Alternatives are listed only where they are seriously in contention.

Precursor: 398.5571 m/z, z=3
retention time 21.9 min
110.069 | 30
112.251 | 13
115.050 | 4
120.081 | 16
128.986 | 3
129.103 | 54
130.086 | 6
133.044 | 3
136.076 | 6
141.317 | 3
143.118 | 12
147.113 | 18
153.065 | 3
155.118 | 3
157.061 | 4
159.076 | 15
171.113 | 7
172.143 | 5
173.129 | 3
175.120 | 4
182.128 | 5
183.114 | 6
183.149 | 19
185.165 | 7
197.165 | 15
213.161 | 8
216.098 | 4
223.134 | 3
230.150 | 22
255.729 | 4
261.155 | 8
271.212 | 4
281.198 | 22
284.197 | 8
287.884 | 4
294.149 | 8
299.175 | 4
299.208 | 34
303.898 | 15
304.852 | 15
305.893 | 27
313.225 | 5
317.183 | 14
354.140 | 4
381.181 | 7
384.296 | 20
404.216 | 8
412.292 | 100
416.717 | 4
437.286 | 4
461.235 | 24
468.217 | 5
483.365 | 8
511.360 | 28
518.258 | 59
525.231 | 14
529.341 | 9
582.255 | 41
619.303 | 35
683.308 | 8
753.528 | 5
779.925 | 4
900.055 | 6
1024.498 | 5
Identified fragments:
147.113 → y1 +K
294.149 → y2 +M(+15.99)
381.181 → y3 +S
468.217 → y4 +S
525.231 → y5 +G
582.255 → y6 +G
683.308 → y7 +T
299.208 → b3 +KAV
412.292 → b4 +I
511.360 → b5 +V
129.103 → y1-H2O
130.086 → y1-NH3
230.150 → y2-CH4SO
317.183 → y3-CH4SO
404.216 → y4-CH4SO
461.235 → y5-CH4SO
518.258 → y6-CH4SO
619.303 → y7-CH4SO
182.128 → b2-H2O
183.114 → b2-NH3
281.198 → b3-H2O
172.143 → a2
271.212 → a3
384.296 → a4
483.365 → a5
216.098 → internal TGG
284.197 → internal AVI
Assignment: KAVIVTGGSSM(+15.99)K
Probability: 99%
Calculated monoisotopic mass: 1192.6486 Da; Precursor error: +0.8 ppm; Explained intensity: 65%; Bond coverage: 9 of 11; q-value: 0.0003; From protein: Iron-containing alcohol dehydrogenase (TPE_0336, S5ZJU8); Measured neutral mass: 1192.649 Da; Residues the ladder does not order: K1-V3

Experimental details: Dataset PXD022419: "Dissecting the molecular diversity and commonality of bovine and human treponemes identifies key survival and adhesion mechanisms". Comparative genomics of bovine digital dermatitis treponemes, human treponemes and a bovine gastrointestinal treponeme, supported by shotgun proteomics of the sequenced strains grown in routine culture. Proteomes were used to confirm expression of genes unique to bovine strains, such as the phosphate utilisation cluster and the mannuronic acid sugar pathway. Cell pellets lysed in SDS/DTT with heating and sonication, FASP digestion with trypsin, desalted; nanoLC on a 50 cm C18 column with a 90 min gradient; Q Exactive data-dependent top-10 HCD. Conditions of this sample: organism: Treponema pedis; material: cell pellet. Cleaved with trypsin. Spectrometer: Q Exactive.